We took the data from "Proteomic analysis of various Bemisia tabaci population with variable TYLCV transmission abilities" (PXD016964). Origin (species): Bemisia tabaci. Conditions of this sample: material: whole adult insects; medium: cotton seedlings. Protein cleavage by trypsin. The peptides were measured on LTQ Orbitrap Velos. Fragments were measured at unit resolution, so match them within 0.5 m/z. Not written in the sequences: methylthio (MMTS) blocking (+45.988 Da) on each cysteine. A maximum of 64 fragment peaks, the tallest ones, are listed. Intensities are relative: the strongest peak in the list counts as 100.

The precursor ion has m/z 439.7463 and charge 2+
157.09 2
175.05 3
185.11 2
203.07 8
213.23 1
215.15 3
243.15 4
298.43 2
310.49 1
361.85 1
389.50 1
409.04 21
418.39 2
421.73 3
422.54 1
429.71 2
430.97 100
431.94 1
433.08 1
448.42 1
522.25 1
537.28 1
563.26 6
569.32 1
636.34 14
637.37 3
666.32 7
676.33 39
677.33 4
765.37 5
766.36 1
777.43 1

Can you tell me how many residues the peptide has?
A total of 8 residues.

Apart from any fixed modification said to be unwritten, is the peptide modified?
No, there is none to report.

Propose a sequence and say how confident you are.
TTLDSLTK
ID confidence: 98%
Alternatives: nothing close

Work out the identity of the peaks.
175.05: a2; 203.07: b2; 430.97: prec-H2O^2; 563.26: y5; 676.33: y6; 677.33: y6 M+1

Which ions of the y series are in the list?
y5 and y6.